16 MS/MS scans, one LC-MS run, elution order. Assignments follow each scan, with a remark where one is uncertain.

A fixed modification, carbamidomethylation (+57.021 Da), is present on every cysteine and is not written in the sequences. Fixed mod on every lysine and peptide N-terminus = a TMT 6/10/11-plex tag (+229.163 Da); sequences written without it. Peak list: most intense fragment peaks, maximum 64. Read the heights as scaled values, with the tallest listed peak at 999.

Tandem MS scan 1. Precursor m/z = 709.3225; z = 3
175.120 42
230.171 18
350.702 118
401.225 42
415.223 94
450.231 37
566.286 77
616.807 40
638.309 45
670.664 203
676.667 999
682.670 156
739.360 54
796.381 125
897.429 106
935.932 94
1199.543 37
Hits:
  S(ph)RTGSESSQTGTSTTSSR (prob. 45%)
  SRTGS(ph)ESSQTGTSTTSSR (prob. 30%)
  SRT(ph)GSESSQTGTSTTSSR (prob. 15%)
Same sequence; the site is what is uncertain.
Source protein: Eukaryotic translation initiation factor 4B (EIF4B, P23588); Measured neutral mass: 2124.946 Da
Annotation for the first candidate:
mz,ion
175.120,y1
450.231,y4
638.309,y6
739.360,y7
796.381,y8
897.429,y9
1199.543,y12
350.702,b5-H3PO4++
415.223,b6-H3PO4++
566.286,b9-H3PO4++
616.807,b10-H3PO4++
676.667,precursor-H3PO4+++
230.171,cleaved tag

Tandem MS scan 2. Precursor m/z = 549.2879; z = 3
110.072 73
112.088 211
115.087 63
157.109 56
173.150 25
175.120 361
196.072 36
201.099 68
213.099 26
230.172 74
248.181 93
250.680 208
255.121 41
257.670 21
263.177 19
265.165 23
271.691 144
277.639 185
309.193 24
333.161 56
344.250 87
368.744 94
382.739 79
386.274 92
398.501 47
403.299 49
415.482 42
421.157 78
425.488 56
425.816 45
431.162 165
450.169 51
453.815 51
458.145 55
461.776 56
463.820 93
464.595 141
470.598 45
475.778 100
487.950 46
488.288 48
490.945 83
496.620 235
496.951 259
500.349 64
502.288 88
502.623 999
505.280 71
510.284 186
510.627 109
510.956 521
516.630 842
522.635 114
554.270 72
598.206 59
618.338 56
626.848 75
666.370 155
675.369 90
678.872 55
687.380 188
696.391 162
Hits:
  RQLHGES(ph)PTRR (prob. 95%)
Mods: phosphorylation on S7; Chemical formula: C62[13C]4H114N24[15N]O22P; Calculated monoisotopic mass: 1644.8412 Da; Intensity explained: 30%; Bond coverage: 6 of 10; Source protein: Regulating synaptic membrane exocytosis protein 2 (RIMS2, Q9UQ26); Measured neutral mass: 1644.842 Da
Annotation:
mz,ion
175.120,y1
265.165,y4++
386.274,b1
257.670,b2++
382.739,b4++
475.778,b6++
157.109,y1-H2O
510.284,b7-H3PO4++
687.380,b10-H3PO4++
516.630,precursor-H3PO4+++
110.072,H immonium
112.088,R-NH3 immonium
230.172,cleaved tag

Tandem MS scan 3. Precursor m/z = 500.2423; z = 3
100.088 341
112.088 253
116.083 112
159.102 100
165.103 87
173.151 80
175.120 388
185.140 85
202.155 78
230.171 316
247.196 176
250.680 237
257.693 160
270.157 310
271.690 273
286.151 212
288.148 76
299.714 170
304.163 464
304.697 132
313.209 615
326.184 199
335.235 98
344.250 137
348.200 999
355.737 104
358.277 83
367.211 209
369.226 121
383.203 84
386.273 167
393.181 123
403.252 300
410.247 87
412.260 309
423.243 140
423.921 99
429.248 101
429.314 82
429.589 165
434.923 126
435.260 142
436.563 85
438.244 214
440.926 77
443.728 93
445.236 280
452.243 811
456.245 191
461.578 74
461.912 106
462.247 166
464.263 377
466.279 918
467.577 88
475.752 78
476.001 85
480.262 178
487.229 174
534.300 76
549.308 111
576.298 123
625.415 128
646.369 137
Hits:
  RRT(ph)TAT(ph)TFR (prob. 65%)
  RRT(ph)T(ph)ATTFR (prob. 10%)
  RRT(ph)TATT(ph)FR (prob. 5%)
Same sequence; the site is what is uncertain.
Source protein: Melanoma-associated antigen B1 (MAGEB1, P43366); Measured neutral mass: 1497.705 Da
Annotation for the first candidate:
mz,ion
175.120,y1
423.243,y3
386.273,b1
271.690,b2++
625.415,b3-H3PO4
313.209,b3-H3PO4++
358.277,a1
467.577,precursor-H3PO4+++
112.088,R-NH3 immonium
230.171,cleaved tag

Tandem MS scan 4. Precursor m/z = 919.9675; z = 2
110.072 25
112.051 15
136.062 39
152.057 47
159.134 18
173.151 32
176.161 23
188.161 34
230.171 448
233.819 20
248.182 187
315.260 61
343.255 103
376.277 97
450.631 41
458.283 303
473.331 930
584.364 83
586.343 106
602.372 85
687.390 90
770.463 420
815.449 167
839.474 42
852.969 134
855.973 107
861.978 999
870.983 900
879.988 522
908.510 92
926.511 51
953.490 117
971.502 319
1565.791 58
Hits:
  IDGATQSS(ph)PAEPK (prob. 95%)
Mods: phosphorylation on S8; Chemical formula: C70[13C]8H130N17[15N]2O29P; Calculated monoisotopic mass: 1837.9229 Da; Intensity explained: 62%; Bond coverage: 9 of 12; Source protein: Leucine-rich repeat flightless-interacting protein 1 (LRRFIP1, Q32MZ4); Measured neutral mass: 1837.920 Da
Annotation:
mz,ion
376.277,y1
473.331,y2
602.372,y3
770.463,y5
343.255,b1
458.283,b2
586.343,b4
687.390,b5
815.449,b6
584.364,y3-H2O
926.511,y7-H3PO4
971.502,b8-H3PO4
315.260,a1
870.983,precursor-H3PO4++
230.171,cleaved tag

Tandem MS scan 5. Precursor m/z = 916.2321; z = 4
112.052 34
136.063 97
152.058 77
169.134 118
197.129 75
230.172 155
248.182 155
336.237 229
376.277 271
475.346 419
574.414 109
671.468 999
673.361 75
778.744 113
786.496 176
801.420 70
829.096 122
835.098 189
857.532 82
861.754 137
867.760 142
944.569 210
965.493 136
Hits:
  EKEEETKTS(ph)NGDLSDSTVSADPVVK (prob. 20%)
  EKEEETKTSNGDLS(ph)DSTVSADPVVK (prob. 20%)
  EKEEETKTSNGDLSDS(ph)TVSADPVVK (prob. 20%)
  EKEEETKT(ph)SNGDLSDSTVSADPVVK (prob. 10%)
Same sequence; the site is what is uncertain.
Measured neutral mass: 3660.899 Da
Annotation for the first candidate:
mz,ion
376.277,y1
475.346,y2
574.414,y3
671.468,y4
336.237,y4++
786.496,y5
857.532,y6
944.569,y7
169.134,internal PV-CO
197.129,internal PV
230.172,cleaved tag

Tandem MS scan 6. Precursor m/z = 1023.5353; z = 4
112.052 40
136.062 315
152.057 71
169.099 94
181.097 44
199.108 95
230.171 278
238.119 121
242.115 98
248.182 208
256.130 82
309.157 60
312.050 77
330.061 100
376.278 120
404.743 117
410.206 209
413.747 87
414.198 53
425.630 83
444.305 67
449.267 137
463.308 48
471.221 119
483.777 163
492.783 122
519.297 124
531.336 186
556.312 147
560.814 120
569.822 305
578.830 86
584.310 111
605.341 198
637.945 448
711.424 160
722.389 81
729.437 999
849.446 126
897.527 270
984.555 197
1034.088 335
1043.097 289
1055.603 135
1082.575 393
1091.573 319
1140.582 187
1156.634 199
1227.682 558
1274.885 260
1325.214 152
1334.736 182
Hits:
  TLSPTPASATAPTSQGIPTS(ph)DEEST(ph)PKKSK (prob. 20%)
  TLSPTPASATAPTSQGIPTS(ph)DEES(ph)TPKKSK (prob. 10%)
  TLSPTPASATAPTSQGIPT(ph)SDEEST(ph)PKKSK (prob. 10%)
  TLSPTPASATAPTS(ph)QGIPTSDEEST(ph)PKKSK (prob. 10%)
Same sequence; the site is what is uncertain.
Measured neutral mass: 4090.112 Da
Annotation for the first candidate:
mz,ion
376.278,y1
463.308,y2
1274.885,y5
637.945,y5++
425.630,y5+++
444.305,b2
531.336,b3
729.437,b5
897.527,b7
984.555,b8
1055.603,b9
1156.634,b10
1227.682,b11
711.424,b5-H2O
238.119,internal PAS-H2O
256.130,internal PAS
414.198,internal PTSQ
471.221,internal PTSQG
584.310,internal PTSQGI
230.171,cleaved tag

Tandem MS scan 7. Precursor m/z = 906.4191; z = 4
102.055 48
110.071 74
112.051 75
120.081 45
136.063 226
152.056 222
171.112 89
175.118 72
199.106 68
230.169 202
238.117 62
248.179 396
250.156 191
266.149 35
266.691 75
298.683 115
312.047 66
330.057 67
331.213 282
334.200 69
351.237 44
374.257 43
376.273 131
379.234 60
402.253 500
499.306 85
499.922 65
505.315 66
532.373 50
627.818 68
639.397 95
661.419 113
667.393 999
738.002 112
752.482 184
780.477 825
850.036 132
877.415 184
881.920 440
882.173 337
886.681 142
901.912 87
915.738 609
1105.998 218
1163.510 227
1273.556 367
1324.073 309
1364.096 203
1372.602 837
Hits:
  TAPPALPTGYDS(ph)EEEEESRPMSYDEKR (prob. 30%)
  TAPPALPT(ph)GYDSEEEEESRPMSYDEKR (prob. 20%)
  TAPPALPTGYDSEEEEES(ph)RPMSYDEKR (prob. 20%)
  TAPPALPTGY(ph)DSEEEEESRPMSYDEKR (prob. 5%)
Same sequence; the site is what is uncertain.
Measured neutral mass: 3621.647 Da
Annotation for the first candidate:
mz,ion
175.118,y1
532.373,y2
266.691,y2++
661.419,y3
627.818,y8++
499.922,y10+++
331.213,b1
402.253,b2
499.306,b3
667.393,b5
780.477,b6
374.257,a2
639.397,a5
752.482,a6
881.920,precursor-H3PO4++++
901.912,precursor-H2O++++
266.149,internal APP
379.234,internal PPAL
102.055,E immonium
230.169,cleaved tag
882.173,precursor-H3PO4++++ 13C

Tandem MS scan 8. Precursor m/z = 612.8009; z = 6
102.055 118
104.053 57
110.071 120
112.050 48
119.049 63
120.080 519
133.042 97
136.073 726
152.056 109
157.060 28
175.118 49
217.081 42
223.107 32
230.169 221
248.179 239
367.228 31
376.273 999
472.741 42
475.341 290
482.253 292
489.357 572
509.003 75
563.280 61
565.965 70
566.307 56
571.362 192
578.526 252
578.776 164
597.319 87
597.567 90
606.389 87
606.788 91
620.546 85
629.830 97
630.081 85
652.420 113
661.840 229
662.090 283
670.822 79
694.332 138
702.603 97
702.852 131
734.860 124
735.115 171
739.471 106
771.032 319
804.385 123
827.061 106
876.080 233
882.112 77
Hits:
  HDPDLHMHQGYDKYDVSEFCSYIK (prob. 90%)
Mods: only the fixed ones; Chemical formula: C156[13C]12H246N37[15N]3O48S2; Calculated monoisotopic mass: 3670.7793 Da; Intensity explained: 56%; Bond coverage: 11 of 23; Source protein: Cell division cycle-associated protein 2 (CDCA2, Q69YH5); Measured neutral mass: 3670.762 Da
Annotation:
mz,ion
376.273,y1
489.357,y2
652.420,y3
367.228,b1
482.253,b2
694.332,b4
472.741,b6++
606.788,b8++
670.822,b9++
771.032,b15+++
876.080,b18+++
217.081,internal SE
102.055,E immonium
104.053,M immonium
110.071,H immonium
120.080,F immonium
133.042,C(cam) immonium
136.073,Y immonium
230.169,cleaved tag

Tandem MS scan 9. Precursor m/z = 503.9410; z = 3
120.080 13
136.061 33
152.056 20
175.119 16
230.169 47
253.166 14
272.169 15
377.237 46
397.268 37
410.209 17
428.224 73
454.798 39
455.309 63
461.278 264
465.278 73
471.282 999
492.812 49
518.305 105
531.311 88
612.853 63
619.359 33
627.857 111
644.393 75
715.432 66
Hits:
  FPGLALRPS(ph)SR (prob. 50%)
  FPGLALRPSS(ph)R (prob. 50%)
Same sequence; the site is what is uncertain.
Source protein: Phosphatidylinositol 4,5-bisphosphate 5-phosphatase A (INPP5J, Q15735); Measured neutral mass: 1508.801 Da
Annotation for the first candidate:
mz,ion
175.119,y1
377.237,b1
531.311,b3
644.393,b4
715.432,b5
492.812,b7++
428.224,y4-H3PO4
518.305,y10-H3PO4++
619.359,b10-H3PO4++
471.282,precursor-H3PO4+++
120.080,F immonium
230.169,cleaved tag

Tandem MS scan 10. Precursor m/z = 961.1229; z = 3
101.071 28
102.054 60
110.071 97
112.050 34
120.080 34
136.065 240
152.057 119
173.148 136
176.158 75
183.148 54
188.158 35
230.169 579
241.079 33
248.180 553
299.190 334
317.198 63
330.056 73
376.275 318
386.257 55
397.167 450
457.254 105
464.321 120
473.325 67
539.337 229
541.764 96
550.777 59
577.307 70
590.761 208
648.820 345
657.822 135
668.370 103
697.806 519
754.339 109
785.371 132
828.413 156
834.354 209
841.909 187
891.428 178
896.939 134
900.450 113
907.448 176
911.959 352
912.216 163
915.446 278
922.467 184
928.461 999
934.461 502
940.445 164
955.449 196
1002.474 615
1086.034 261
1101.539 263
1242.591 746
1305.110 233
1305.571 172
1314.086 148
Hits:
  S(ph)PSEARQDVDLCLVSSCEYK (prob. 98%)
Mods: phosphorylation on S1; Chemical formula: C112[13C]8H196N29[15N]2O44PS2; Calculated monoisotopic mass: 2880.3441 Da; Intensity explained: 51%; Bond coverage: 12 of 19; Source protein: Microtubule-associated protein 1B (MAP1B, P46821); Measured neutral mass: 2880.347 Da
Annotation:
mz,ion
376.275,y1
539.337,y2
668.370,y3
828.413,y4
915.446,y5
1002.474,y6
1101.539,y7
397.167,b1
590.761,b8++
697.806,b10++
754.339,b11++
834.354,b12++
940.445,b14++
648.820,b10-H3PO4++
785.371,b12-H3PO4++
841.909,b13-H3PO4++
928.461,precursor-H3PO4+++
955.449,precursor-NH3+++
101.071,Q immonium
102.054,E immonium
230.169,cleaved tag

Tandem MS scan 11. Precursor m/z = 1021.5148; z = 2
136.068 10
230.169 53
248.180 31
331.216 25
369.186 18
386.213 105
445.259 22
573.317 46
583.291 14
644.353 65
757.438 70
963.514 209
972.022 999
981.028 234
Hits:
  TNQAILSQLYQS(ph)PNR (prob. 95%)
Mods: phosphorylation on S12; Chemical formula: C82[13C]4H142N24[15N]O30P; Calculated monoisotopic mass: 2041.0197 Da; Intensity explained: 22%; Bond coverage: 6 of 14; Source protein: ELAV-like protein 2 (ELAVL2, Q12926); Measured neutral mass: 2041.015 Da
Annotation:
mz,ion
386.213,y3
331.216,b1
445.259,b2
573.317,b3
644.353,b4
757.438,b5
369.186,y3-NH3
583.291,y5-H3PO4
230.169,cleaved tag

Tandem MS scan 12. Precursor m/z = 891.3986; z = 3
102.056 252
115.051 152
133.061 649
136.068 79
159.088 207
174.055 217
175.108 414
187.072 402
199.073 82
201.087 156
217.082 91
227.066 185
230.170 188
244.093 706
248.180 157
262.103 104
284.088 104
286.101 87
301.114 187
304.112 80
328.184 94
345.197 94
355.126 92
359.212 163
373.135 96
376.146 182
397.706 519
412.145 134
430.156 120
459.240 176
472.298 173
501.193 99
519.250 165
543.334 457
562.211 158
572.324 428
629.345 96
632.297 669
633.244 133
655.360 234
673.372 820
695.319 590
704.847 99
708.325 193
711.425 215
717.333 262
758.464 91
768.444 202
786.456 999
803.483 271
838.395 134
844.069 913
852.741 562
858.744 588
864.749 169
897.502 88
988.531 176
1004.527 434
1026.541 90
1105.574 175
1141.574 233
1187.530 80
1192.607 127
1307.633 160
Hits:
  ELAPAWEDTS(ph)PEQDNRYWR (prob. 90%)
  ELAPAWEDT(ph)SPEQDNRYWR (prob. 5%)
Same sequence; the site is what is uncertain.
Mods: phosphorylation on S10; Chemical formula: C112[13C]4H168N30[15N]O40P; Calculated monoisotopic mass: 2671.1907 Da; Intensity explained: 26%; Bond coverage: 10 of 18; Source protein: Microtubule-associated protein 1A (MAP1A, P78559); Measured neutral mass: 2671.174 Da
Annotation for the first candidate:
mz,ion
397.706,y5++
519.250,y7++
632.297,y9++
359.212,b1
472.298,b2
543.334,b3
711.425,b5
897.502,b6
1026.541,b7
1141.574,b8
717.333,y11-H3PO4++
858.744,precursor-H3PO4+++
355.126,internal EQD-H2O
373.135,internal EQD
102.056,E immonium
230.170,cleaved tag

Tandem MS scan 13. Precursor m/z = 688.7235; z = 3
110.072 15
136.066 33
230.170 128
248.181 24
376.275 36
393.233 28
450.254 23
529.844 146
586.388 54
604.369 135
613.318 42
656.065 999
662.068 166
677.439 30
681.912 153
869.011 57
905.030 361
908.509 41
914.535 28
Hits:
  YGYLS(ph)LPKPMK (prob. 99%)
Mods: phosphorylation on S5; Chemical formula: C86[13C]12H158N16[15N]3O24PS; Calculated monoisotopic mass: 2063.1499 Da; Intensity explained: 73%; Bond coverage: 7 of 10; Source protein: Alpha-catulin (CTNNAL1, Q9UBT7); Measured neutral mass: 2063.149 Da
Annotation:
mz,ion
376.275,y1
604.369,y3
529.844,y5++
586.388,y6++
393.233,b1
450.254,b2
613.318,b3
677.439,y8-H3PO4++
908.509,b6-H3PO4
681.912,b8-H3PO4++
656.065,precursor-H3PO4+++
230.170,cleaved tag

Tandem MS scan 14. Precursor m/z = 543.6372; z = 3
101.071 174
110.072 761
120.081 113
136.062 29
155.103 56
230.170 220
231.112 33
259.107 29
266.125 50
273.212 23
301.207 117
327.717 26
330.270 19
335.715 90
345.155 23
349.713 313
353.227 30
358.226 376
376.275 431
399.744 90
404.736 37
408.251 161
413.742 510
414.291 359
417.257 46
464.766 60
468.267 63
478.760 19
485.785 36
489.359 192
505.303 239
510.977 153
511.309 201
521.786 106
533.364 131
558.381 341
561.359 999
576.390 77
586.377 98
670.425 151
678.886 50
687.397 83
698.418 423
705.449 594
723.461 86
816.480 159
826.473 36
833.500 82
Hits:
  ALFHQFS(ph)LK (prob. 99%)
Mods: phosphorylation on S7; Chemical formula: C69[13C]8H120N15[15N]2O19P; Calculated monoisotopic mass: 1627.8893 Da; Intensity explained: 78%; Bond coverage: 7 of 8; Source protein: Rap guanine nucleotide exchange factor 5 (RAPGEF5, Q92565); Measured neutral mass: 1627.890 Da
Annotation:
mz,ion
376.275,y1
489.359,y2
301.207,b1
414.291,b2
561.359,b3
698.418,b4
349.713,b4++
826.473,b5
413.742,b5++
558.381,y3-H3PO4
705.449,y4-H3PO4
353.227,y4-H3PO4++
833.500,y5-H3PO4
417.257,y5-H3PO4++
485.785,y6-H3PO4++
404.736,b5-H2O++
478.760,b6-NH3++
521.786,b7-H3PO4++
273.212,a1
533.364,a3
670.425,a4
510.977,precursor-H3PO4+++
266.125,internal HQ
101.071,Q immonium
110.072,H immonium
120.081,F immonium
230.170,cleaved tag
511.309,precursor-H3PO4+++ 13C

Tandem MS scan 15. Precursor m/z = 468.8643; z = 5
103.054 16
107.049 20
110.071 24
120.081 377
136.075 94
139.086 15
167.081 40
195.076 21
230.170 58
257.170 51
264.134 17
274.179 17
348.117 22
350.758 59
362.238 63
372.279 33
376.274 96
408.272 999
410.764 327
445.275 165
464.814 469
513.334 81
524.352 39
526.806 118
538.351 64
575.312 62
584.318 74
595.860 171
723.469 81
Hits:
  LKDLFDYS(ph)PPLHK (prob. 99%)
Mods: phosphorylation on S8; Chemical formula: C99[13C]12H174N20[15N]3O29P; Calculated monoisotopic mass: 2339.2899 Da; Intensity explained: 92%; Bond coverage: 9 of 12; Source protein: Bcl-2-associated transcription factor 1 (BCLAF1, Q9NYF8); Measured neutral mass: 2339.285 Da
Annotation:
mz,ion
376.274,y1
513.334,y2
257.170,y2++
723.469,y4
362.238,y4++
410.764,y5++
274.179,y5+++
350.758,b2++
408.272,b3++
464.814,b4++
538.351,b5++
595.860,b6++
445.275,y6-H3PO4++
526.806,y7-H3PO4++
584.318,y8-H3PO4++
110.071,H immonium
120.081,F immonium
136.075,Y immonium
230.170,cleaved tag

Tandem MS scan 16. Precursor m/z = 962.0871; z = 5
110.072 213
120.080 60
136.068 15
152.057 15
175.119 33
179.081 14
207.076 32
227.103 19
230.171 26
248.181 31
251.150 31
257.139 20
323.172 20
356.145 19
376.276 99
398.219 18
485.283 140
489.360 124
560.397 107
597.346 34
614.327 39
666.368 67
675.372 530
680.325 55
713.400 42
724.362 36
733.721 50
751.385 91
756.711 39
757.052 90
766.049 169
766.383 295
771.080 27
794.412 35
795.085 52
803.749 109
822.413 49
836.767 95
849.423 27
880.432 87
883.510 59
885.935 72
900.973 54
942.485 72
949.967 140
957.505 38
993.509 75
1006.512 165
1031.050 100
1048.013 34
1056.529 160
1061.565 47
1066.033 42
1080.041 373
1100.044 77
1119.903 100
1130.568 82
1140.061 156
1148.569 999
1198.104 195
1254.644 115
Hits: no reliable match
Measured neutral mass: 4805.399 Da

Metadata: Origin (species): Homo sapiens. The study compares two structurally related multi-kinase inhibitors, foretinib and cabozantinib, in lung cancer cells to explain their different anticancer activity. This dataset holds IMAC phosphoproteomics of H1155 cells treated with either drug or DMSO in duplicate, with all six samples combined in one TMT 6-plex pool and split into fractions. H1155 cells treated 3 h with 1 µM drug or DMSO; TMT 6-plex labelling, basic pH reversed-phase fractionation into 12 fractions, IMAC phosphopeptide enrichment; nano C18 LC, 120 min gradient, Q Exactive Plus data-dependent MS/MS. Sample conditions: strain: NCI-H1155; material: cells; health: lung cancer cell line; dose: 1 µM; time: 3 h; extract: IMAC phosphopeptide enrichment; tmt channels: DMSO vehicle, foretinib, cabozantinib (duplicates each). The digestion used trypsin.